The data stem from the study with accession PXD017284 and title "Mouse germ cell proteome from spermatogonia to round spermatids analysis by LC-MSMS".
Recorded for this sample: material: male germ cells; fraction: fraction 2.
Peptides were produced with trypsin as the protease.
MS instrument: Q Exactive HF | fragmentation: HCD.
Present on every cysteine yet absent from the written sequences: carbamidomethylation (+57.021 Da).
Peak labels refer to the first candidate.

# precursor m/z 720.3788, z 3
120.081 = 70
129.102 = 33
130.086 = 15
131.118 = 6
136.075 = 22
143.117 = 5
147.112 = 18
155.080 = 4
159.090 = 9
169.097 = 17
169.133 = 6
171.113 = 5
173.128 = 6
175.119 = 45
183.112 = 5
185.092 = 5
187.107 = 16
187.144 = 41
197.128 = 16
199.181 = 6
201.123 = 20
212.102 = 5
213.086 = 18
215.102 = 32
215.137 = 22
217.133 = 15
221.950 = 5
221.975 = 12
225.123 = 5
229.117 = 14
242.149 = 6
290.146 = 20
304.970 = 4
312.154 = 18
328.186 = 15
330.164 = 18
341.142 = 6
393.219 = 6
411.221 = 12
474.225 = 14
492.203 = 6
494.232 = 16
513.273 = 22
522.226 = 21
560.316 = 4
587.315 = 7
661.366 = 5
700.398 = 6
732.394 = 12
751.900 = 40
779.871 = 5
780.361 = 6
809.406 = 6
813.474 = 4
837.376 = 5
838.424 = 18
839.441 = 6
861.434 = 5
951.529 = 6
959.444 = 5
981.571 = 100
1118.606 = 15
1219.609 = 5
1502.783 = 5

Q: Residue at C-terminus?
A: R, arginine.

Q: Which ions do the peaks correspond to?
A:
175.119  y1 +R
290.146  y2 +D
474.225  y4 +SP
587.315  y5 +L
700.398  y6 +L
813.474  y7 +L
981.571  y9 +PA
1502.783  y14
751.900  y14^2
809.406  y15^2 +D
215.102  b2 +VD
328.186  b3 +L
411.221  b4-H2O
187.107  a2
312.154  DLT-H2O internal
330.164  DLT internal
522.226  PDTAH internal

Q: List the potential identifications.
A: VDLTLDPDTAHPALLLSPDR [99%]

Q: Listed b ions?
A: b2 and b3.